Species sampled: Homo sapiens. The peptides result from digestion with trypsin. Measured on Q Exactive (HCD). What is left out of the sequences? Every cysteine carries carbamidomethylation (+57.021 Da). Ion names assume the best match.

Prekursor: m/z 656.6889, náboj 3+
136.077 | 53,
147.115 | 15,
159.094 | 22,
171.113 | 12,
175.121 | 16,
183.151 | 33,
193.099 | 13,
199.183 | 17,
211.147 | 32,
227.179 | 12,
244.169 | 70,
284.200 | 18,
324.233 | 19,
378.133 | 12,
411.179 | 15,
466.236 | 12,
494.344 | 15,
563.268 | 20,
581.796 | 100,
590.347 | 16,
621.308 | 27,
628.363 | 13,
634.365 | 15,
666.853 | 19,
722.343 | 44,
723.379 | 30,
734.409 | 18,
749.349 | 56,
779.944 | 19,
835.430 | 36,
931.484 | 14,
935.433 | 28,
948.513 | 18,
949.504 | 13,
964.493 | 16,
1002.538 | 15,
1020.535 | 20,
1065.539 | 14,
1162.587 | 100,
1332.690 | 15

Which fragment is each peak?
y1 147.115
y2 244.169
y6 722.343
y7 835.430
y8 948.513
b3 411.179
b6 734.409
b9 949.504
b10 1020.535
b9-H2O 931.484
b10-H2O 1002.538
int(PLL) 324.233
int(FDD) 378.133

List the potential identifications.
IHCPLLAGSALITFDDPK
Reliability: high, 99%
Competing matches: none

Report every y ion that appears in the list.
y1, y2, y6, y7 and y8.